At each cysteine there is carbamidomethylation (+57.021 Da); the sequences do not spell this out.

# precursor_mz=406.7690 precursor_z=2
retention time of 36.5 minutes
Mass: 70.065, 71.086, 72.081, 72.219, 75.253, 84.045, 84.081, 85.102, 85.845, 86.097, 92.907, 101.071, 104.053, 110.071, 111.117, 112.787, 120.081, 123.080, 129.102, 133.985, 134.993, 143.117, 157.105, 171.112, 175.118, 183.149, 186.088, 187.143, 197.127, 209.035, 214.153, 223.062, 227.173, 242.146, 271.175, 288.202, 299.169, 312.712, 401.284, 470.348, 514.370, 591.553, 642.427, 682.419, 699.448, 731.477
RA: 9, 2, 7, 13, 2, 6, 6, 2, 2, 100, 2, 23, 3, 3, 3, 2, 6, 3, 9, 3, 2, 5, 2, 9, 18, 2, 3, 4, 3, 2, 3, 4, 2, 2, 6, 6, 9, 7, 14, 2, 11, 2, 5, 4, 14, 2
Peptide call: LGQIIIR (confidence 99%)
Precursor error: -5.6 ppm
Backbone bonds with an ion: 6 of 6
Protein match: HD/PDEase domain-containing protein (NITMOv2_3545, A0A0K2GH56)
Residues: 145-151
Protein's organism: Nitrospira moscoviensis
Residues whose order the peaks leave open: none
Peak identities: Imm-L/I 86.10 | Imm-Q 101.07 | y(1) 175.12 | y(6) 699.45 | y(3) 401.28 | y(4) 514.37 | b(2) 171.11 | b(3) 299.17 | Imm-Q-NH3 84.05 | y(2) 288.20 | a(3) 271.18 | y(5) 642.43 | a(2) 143.12 | y(6)-NH3 682.42 | internal GQ 186.09 | internal QI-CO 214.15 | internal II 227.17 | internal QI 242.15

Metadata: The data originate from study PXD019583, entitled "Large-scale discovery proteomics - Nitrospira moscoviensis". Origin (species): Nitrospira moscoviensis. The sample: run type: fraction series; strain: M-1; genome: NZ_CP011801.1; material: cells; medium: NOB mineral salts medium with nitrite; setting: membrane bioreactor, steady state; extract: soluble protein fraction, high pH reversed-phase fractionated; fraction: high pH fraction 6. The sample was digested using trypsin. For these measurements the instrument was Q Exactive.